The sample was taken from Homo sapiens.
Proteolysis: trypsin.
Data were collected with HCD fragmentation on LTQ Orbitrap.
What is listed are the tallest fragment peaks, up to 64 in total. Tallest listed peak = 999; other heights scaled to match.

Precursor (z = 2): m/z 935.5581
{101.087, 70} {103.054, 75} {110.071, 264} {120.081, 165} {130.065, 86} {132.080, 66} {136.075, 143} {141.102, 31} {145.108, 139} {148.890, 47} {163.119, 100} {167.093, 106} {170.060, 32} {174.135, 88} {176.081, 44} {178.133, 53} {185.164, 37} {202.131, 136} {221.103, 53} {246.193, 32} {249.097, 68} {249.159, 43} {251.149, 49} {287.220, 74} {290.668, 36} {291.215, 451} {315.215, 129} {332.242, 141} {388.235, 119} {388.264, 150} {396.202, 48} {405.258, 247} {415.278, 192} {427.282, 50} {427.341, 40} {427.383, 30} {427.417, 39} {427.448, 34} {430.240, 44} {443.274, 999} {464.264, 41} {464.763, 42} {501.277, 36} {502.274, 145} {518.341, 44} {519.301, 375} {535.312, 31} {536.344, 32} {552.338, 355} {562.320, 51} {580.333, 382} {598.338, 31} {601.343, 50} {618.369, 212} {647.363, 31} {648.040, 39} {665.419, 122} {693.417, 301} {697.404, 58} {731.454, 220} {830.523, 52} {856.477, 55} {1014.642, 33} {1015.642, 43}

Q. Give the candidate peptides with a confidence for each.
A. (+144.10)-GLQHLYALVLVNNK(+144.10) (high)

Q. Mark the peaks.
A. y1+ 291.215, y2+ 405.258, y3+ 519.301, y4+ 618.369, y5+ 731.454, y6+ 830.523, y8+ 1014.642, b1+ 202.131, b2+ 315.215, b3+ 443.274, b4+ 580.333, b5+ 693.417, b6+ 856.477, b7++ 464.264, y2-NH3+ 388.235, y3-NH3+ 502.274, y4-NH3+ 601.343, b4-H2O+ 562.320, a1+ 174.135, a2+ 287.220, a3+ 415.278, a4+ 552.338, a5+ 665.419, internal HL 251.149, immonium H 110.071, immonium Y 136.075, tag ion 145.108, b7++ iso1 464.763

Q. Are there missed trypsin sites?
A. Zero.